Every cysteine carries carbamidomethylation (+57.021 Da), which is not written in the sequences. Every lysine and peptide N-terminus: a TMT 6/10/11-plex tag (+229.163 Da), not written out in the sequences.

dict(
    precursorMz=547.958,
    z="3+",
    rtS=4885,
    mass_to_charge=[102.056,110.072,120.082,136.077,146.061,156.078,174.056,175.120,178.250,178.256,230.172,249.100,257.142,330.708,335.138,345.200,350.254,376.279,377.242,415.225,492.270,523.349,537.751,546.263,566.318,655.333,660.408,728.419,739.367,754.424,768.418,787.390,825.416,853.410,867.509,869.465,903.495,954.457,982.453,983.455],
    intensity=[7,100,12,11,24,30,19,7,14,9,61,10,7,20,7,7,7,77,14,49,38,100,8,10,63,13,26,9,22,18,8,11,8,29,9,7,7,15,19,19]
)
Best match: FDGW(+3.99)NEHFK
Match confidence: fairly high, 90%
Mods: oxidation to kynurenine on W4
Bonds covered: 7 of 8
Measured neutral mass: 1640.852 Da
Ion assignments:
110.072  imm(H)
523.349  y2
376.279  y1
230.172  cleaved tag
492.270  b2
853.410  b5
660.408  y3
739.367  b4
330.708  y3 2+
983.455  b6 isotope
982.453  b6
954.457  a6
377.242  b1
120.082  imm(F)
825.416  a5
903.495  y5
102.056  imm(E)

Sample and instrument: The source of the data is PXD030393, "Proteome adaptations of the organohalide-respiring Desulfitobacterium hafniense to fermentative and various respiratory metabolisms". The biological source of the sample is Desulfitobacterium hafniense DCB-2. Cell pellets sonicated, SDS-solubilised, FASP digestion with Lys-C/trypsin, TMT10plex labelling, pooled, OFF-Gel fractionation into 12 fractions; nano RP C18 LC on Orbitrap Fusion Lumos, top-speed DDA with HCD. Conditions of this sample: strain: DCB-2; material: cells; extract: OFF-Gel peptide fraction; fraction: 05. Cleaved with trypsin. Instrument: Orbitrap Fusion Lumos; fragmentation: HCD.